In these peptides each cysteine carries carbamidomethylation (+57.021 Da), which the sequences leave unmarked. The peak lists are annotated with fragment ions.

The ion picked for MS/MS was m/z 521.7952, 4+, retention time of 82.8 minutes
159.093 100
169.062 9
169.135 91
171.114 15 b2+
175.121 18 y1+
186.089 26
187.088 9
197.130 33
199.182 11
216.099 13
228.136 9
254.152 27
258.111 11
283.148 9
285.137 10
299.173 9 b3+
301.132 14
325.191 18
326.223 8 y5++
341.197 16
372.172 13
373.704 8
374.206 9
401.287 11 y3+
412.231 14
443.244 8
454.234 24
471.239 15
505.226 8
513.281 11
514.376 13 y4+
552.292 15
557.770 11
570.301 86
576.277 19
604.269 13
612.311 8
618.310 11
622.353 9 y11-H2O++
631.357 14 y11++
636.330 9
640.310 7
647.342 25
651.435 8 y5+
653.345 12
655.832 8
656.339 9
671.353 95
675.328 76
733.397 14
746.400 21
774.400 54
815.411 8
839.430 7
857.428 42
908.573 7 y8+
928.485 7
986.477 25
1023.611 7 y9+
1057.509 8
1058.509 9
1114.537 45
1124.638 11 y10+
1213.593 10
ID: IGQLSQPVHTDSGIHIILR, probability 0.90
Modified residues: none
Calculated monoisotopic mass: 2083.1538 Da
Error: -1.0 ppm
Bond coverage: 10 of 18
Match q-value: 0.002
Protein: Peptidyl-prolyl cis-trans isomerase (692898, Q2F5X0)
Taxon: Bombyx mori
Neutral mass: 2083.152 Da
Order not fixed by the main ion series: I1-G2, L4-V8, S12-I14

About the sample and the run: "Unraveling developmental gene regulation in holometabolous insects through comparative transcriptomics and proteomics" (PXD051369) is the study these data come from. The origin of the sample is Bombyx mori. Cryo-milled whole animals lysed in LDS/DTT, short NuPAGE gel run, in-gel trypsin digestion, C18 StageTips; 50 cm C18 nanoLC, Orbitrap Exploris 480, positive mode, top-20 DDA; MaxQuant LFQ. Digestion: trypsin. Fragmentation by HCD; spectra measured on Orbitrap Exploris 480.